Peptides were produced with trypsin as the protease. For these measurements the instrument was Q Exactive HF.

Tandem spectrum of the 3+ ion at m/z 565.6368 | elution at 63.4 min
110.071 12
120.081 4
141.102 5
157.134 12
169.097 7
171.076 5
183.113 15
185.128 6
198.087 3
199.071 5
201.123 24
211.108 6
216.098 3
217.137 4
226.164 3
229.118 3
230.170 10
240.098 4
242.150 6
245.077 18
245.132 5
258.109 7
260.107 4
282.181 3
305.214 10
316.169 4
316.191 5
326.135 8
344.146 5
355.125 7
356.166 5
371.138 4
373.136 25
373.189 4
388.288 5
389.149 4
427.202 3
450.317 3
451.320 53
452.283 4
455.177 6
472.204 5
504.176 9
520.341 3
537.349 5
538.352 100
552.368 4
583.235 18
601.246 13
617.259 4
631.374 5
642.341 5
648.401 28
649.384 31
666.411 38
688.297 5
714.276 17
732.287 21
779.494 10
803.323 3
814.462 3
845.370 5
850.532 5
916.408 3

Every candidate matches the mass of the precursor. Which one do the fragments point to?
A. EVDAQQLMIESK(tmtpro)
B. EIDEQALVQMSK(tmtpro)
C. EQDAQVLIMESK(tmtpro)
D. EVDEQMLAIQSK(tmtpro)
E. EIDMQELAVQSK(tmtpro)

Answer: D
Tally of matched b and y ions: 5 for A, 3 for B, 5 for C, 12 for D and 5 for E.

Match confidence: 0.99
Interpreted peaks: 451.320 y1 | 226.164 y1++ | 538.352 y2 | 666.411 y3 | 779.494 y4 | 850.532 y5 | 229.118 b2 | 344.146 b3 | 601.246 b5 | 732.287 b6 | 845.370 b7 | 916.408 b8 | 520.341 y2-H2O | 648.401 y3-H2O | 649.384 y3-NH3 | 211.108 b2-H2O | 326.135 b3-H2O | 455.177 b4-H2O | 583.235 b5-H2O | 714.276 b6-H2O | 201.123 a2 | 157.134 internal LA-CO | 185.128 internal LA | 198.087 internal QS-H2O | 216.098 internal QS | 217.137 internal ML-CO | 240.098 internal EQ-H2O | 242.150 internal IQ | 245.077 internal DE | 245.132 internal ML | 258.109 internal EQ | 260.107 internal QM | 316.169 internal MLA | 355.125 internal DEQ-H2O | 371.138 internal EQM-H2O | 373.136 internal DEQ | 373.189 internal QML | 389.149 internal EQM | 472.204 internal VDEQ | 504.176 internal DEQM | 305.214 whole tag